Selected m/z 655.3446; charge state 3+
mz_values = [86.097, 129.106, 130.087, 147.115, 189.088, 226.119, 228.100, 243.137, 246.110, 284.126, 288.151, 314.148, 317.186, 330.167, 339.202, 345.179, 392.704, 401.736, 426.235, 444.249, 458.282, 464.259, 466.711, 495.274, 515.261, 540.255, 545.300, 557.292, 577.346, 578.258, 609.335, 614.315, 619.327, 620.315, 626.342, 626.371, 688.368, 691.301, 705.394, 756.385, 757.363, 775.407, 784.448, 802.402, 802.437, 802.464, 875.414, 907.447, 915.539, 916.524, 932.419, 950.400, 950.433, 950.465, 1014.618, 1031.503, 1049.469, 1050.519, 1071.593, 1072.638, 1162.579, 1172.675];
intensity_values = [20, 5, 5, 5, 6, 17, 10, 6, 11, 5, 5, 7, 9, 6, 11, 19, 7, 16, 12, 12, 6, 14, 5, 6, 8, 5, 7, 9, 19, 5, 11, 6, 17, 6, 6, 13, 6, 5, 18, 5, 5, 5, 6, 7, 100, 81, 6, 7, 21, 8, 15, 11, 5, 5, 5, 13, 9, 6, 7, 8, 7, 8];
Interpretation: TSGVVTSC[Carbamidomethyl]TGVLPQLSMVK (firm)
Mods: carbamidomethylation on C8
Elemental formula: C83H146N22O28S2
Error: +0.1 ppm
Matched intensity: 58%
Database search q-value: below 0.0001
From protein: DNA replication licensing factor MCM2 (MCM2, P49736)
Protein positions: 308-326
Taxon: Homo sapiens
Precursor neutral mass: 1963.012 Da
Fragment ions: {"86.10": "L/I immonium", "130.09": "y1-NH3", "147.12": "y1", "189.09": "b2", "226.12": "internal PQ", "228.10": "b3-H2O", "246.11": "b3", "317.19": "a4", "339.20": "internal LPQ", "345.18": "b4", "401.74": "y7++", "426.24": "b5-H2O", "444.25": "b5", "458.28": "y8++", "464.26": "y4", "545.30": "b6", "577.35": "y5", "614.32": "b7-H2O", "688.37": "y6-NH3", "705.39": "y6", "784.45": "y7-H2O", "802.44": "y7", "875.41": "b9-H2O", "915.54": "y8", "932.42": "b10-H2O", "950.43": "b10", "1014.62": "y9", "1031.50": "b11-H2O", "1162.58": "b12", "1172.68": "y11"}

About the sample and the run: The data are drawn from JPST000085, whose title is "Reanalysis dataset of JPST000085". Sample organism: Homo sapiens. Sample conditions: strain: 585A1 induced pluripotent stem cell line; material: cells. Peptides were produced with trypsin as the protease. Acquisition was done on TripleTOF 5600.